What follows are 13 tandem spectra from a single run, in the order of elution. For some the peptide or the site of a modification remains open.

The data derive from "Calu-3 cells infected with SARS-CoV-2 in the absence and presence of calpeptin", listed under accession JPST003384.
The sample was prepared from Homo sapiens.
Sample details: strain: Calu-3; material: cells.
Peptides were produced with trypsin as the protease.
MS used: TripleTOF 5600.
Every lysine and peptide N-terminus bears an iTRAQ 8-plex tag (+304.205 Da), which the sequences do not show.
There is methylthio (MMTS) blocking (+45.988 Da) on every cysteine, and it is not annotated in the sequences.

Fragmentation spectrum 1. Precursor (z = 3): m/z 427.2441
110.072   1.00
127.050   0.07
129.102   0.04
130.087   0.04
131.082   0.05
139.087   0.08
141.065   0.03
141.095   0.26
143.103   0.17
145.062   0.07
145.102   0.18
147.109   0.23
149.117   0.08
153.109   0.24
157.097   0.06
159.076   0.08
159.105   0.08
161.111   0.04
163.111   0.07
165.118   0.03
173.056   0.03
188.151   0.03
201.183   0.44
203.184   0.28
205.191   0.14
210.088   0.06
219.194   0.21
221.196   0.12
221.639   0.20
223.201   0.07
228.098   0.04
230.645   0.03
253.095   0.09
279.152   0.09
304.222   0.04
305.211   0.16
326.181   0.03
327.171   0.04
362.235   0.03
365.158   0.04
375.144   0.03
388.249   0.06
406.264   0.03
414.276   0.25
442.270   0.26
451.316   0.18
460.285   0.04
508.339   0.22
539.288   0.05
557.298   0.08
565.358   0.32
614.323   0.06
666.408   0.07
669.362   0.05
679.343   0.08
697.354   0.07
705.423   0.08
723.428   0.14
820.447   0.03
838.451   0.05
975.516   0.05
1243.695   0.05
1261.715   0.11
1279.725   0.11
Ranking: unassigned

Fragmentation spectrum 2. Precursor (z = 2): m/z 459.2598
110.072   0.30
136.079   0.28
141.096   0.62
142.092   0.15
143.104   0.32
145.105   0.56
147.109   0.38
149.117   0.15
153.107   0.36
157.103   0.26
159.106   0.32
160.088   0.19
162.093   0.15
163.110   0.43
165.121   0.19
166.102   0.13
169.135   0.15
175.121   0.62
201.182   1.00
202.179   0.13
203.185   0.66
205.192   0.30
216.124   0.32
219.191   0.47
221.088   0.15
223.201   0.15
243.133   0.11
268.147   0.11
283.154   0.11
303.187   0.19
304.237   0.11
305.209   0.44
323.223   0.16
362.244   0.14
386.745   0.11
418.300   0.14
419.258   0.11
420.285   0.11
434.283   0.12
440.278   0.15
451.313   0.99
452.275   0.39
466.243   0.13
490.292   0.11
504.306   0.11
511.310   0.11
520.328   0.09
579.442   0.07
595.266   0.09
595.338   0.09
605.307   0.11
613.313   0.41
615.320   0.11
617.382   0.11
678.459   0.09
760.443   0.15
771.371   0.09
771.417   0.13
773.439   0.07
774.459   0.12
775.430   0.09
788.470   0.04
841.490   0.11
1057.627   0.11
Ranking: unassigned

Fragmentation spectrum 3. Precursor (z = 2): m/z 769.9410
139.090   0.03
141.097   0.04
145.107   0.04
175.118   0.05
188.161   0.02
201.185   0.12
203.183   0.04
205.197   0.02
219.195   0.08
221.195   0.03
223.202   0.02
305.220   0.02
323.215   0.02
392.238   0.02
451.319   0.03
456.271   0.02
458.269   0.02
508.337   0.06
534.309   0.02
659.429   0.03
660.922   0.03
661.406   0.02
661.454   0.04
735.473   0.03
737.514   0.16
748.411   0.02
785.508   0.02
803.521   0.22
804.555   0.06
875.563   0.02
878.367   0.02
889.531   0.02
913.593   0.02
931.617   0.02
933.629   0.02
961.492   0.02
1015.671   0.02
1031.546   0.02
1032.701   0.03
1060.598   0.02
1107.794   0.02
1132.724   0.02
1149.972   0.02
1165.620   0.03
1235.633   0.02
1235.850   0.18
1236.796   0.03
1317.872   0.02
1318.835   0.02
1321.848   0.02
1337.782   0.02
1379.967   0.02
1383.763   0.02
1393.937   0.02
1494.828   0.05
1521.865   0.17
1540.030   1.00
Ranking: unidentified

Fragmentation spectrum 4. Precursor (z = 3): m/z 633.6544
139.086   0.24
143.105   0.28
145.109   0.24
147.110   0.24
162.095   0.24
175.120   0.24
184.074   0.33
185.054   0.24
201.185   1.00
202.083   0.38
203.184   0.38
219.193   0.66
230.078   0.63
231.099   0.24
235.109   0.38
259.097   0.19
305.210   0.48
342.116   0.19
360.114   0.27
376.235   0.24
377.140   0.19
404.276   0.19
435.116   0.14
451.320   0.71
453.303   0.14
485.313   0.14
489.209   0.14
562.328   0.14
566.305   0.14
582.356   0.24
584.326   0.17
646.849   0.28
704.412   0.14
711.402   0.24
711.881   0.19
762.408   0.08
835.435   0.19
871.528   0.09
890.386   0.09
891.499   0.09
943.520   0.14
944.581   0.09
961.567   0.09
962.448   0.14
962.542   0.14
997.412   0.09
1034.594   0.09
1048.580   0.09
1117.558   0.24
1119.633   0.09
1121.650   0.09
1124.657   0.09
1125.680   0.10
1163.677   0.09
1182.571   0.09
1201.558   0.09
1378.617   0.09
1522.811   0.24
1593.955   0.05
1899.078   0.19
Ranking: no reliable match

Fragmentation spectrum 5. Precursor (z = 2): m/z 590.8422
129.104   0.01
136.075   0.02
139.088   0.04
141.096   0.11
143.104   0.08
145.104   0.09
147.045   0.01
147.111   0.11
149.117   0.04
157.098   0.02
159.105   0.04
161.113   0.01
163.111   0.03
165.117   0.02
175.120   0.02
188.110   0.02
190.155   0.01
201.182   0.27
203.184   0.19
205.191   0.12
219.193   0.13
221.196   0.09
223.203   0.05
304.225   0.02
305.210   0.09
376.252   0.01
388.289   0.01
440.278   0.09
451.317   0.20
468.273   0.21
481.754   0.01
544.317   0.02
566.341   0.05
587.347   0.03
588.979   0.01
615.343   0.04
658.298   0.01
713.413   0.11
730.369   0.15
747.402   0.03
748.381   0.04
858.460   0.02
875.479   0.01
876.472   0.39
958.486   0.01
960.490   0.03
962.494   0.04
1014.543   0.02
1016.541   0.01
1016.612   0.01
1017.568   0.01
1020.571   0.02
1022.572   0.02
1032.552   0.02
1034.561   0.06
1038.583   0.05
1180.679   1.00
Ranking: no reliable match

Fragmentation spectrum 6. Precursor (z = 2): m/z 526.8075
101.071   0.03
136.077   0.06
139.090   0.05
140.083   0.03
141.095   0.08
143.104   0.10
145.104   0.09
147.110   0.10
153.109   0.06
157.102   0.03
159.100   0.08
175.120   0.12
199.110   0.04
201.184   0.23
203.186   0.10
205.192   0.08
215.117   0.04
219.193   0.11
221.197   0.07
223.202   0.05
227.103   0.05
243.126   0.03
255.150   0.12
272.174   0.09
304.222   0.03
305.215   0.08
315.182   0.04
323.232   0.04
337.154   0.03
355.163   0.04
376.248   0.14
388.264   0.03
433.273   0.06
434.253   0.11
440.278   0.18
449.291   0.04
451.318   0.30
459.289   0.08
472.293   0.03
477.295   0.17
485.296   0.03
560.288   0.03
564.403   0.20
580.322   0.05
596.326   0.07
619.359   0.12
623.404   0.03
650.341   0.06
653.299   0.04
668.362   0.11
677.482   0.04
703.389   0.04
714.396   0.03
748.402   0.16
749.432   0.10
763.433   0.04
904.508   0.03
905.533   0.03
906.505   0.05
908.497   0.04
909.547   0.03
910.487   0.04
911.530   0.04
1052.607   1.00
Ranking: unidentified

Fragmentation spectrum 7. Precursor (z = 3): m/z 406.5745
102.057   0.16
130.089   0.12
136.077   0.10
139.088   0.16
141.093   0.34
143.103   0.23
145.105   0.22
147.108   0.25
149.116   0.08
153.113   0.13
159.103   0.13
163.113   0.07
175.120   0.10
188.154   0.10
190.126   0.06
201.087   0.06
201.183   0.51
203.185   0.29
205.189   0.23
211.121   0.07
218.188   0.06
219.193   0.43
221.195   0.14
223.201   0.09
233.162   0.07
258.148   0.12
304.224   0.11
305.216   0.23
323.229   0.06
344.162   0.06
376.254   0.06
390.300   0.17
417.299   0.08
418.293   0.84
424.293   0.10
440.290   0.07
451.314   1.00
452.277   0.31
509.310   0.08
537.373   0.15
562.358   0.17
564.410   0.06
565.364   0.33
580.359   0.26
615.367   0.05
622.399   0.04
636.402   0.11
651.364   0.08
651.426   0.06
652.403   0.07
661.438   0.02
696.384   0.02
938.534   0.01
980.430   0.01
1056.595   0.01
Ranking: no reliable match

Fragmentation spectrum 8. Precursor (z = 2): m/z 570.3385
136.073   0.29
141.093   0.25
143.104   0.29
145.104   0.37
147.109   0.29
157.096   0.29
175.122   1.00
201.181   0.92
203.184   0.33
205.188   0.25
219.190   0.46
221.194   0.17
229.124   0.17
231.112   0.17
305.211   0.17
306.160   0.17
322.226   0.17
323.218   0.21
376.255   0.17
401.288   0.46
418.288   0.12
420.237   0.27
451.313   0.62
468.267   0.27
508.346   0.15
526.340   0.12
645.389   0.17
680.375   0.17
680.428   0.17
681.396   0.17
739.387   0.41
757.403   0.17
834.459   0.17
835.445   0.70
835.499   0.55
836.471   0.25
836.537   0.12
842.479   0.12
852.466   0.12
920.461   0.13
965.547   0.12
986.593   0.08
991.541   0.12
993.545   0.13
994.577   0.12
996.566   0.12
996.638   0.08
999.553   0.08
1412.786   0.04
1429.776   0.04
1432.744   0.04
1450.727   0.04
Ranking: no peptide assigned

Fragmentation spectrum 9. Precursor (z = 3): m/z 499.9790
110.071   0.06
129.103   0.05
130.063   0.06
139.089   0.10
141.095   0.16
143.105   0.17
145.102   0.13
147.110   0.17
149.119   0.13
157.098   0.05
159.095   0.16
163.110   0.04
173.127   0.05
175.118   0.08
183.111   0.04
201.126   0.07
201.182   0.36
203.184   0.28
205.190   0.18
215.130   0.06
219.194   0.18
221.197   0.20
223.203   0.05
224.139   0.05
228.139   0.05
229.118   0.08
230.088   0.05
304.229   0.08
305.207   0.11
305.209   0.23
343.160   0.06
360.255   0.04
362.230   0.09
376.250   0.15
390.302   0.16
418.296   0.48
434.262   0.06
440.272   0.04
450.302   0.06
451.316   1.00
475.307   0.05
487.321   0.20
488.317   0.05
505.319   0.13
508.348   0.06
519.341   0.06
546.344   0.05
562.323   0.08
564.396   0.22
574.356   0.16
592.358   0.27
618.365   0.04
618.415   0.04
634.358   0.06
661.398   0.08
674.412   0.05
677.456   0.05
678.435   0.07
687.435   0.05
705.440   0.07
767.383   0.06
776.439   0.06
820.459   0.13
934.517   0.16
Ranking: {"LSSLDNLK": "moderate"}
Peak identities:
mz,ion
451.316,y1
418.296,b1
592.358,b3
305.209,cleaved tag
564.396,y2
487.321,b2-H2O
574.356,b3-H2O
390.302,a1
934.517,b6
820.459,b5
505.319,b2
678.435,y3
705.440,b4
776.439,y4-NH3
343.160,internal LDN
687.435,b4-H2O

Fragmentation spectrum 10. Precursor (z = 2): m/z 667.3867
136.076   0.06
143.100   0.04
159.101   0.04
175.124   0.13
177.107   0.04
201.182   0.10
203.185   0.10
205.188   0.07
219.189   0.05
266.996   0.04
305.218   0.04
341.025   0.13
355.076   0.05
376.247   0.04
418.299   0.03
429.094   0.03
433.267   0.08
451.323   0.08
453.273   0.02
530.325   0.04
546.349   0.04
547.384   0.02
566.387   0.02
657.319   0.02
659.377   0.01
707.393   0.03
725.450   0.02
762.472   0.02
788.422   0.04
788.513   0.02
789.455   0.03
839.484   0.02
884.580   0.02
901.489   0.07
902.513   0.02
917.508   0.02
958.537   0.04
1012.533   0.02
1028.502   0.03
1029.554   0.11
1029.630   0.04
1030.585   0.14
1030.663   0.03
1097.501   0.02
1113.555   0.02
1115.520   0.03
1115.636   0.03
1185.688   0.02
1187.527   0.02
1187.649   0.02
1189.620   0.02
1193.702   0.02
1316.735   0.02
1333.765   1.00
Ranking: {"QLLEELER": "weak"}
Peak identities:
mz,ion
1030.585,b6
433.267,b1
901.489,y7
546.349,b2
917.508,b5
657.319,y5-H2O

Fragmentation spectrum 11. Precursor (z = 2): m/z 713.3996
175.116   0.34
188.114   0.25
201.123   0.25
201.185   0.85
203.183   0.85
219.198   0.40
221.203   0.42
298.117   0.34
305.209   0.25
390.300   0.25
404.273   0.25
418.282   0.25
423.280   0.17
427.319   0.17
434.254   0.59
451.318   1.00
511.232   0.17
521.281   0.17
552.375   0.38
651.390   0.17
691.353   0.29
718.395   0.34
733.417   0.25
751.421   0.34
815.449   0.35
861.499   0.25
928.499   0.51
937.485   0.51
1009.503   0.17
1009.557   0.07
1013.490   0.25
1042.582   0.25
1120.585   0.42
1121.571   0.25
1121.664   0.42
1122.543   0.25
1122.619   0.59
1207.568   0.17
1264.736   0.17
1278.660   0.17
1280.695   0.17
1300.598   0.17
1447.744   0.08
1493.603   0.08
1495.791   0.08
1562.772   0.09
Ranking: unknown

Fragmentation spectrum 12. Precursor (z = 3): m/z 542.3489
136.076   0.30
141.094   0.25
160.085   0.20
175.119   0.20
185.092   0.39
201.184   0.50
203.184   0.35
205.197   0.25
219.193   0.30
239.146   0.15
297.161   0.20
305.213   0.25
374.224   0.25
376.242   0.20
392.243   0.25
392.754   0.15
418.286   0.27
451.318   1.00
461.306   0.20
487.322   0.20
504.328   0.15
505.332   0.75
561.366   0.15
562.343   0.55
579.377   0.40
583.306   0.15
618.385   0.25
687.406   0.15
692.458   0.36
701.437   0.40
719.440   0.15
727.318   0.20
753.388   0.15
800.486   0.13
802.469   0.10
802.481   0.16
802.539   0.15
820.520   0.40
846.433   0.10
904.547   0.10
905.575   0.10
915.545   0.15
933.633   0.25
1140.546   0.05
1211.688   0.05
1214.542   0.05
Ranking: {"SILTTLIQK": "strong"}
Error: -8.4 ppm; Backbone bonds with an ion: 7 of 8; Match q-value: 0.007; Taxon: Homo sapiens
Peak identities:
mz,ion
451.318,y1
505.332,b2
562.343,y2-NH3
579.377,y2
701.437,b4-H2O
820.520,b5
692.458,y3
305.213,cleaved tag
392.243,b1
487.322,b2-H2O
504.328,y6 2+
561.366,y2-H2O

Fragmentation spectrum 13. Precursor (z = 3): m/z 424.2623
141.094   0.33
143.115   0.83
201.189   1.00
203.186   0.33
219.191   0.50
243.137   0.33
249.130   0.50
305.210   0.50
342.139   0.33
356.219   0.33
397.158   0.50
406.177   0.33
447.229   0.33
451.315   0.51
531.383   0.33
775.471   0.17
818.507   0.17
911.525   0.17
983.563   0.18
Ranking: no reliable match